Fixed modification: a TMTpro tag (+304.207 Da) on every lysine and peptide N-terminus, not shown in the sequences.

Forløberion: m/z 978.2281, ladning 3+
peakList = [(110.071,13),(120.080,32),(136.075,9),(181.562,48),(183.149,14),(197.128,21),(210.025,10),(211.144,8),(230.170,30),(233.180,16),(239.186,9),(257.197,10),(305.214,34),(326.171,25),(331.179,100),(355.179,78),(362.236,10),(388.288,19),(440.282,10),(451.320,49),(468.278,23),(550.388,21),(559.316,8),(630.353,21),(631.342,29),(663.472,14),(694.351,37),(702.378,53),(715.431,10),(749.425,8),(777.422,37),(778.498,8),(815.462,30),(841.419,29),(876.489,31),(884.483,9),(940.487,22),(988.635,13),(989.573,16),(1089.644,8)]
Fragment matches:
715.43  y3+ +KYT
362.24  b1+ +G
694.35  b5+
841.42  b6+ +F
940.49  b7+ +V
559.32  b4-CH4SO+
630.35  b5-CH4SO+
777.42  b6-CH4SO+
876.49  b7-CH4SO+
989.57  b8-CH4SO+
120.08  immonium F
136.08  immonium Y
305.21  cleaved tag
Plausible peptides:
1) GM[+15.9949]GGAFVLVLYDEIKKYT (confidence 0.90)
Mods: oxidation on M2 | Calculated mass: 2931.6601 Da | Matched intensity: 30% | Species: Homo sapiens | Neutral mass: 2931.662 Da | Stretches of unproven order: M2-A5, L8-K15, K16-T18

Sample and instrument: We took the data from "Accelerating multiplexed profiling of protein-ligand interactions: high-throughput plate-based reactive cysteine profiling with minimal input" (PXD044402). Derived from Homo sapiens. Conditions of this sample: strain: HEK293T; material: cell lysate; extract: DBIA-labelled cysteine peptides, streptavidin enrichment. Enzyme: trypsin. Acquired on Orbitrap Eclipse with HCD.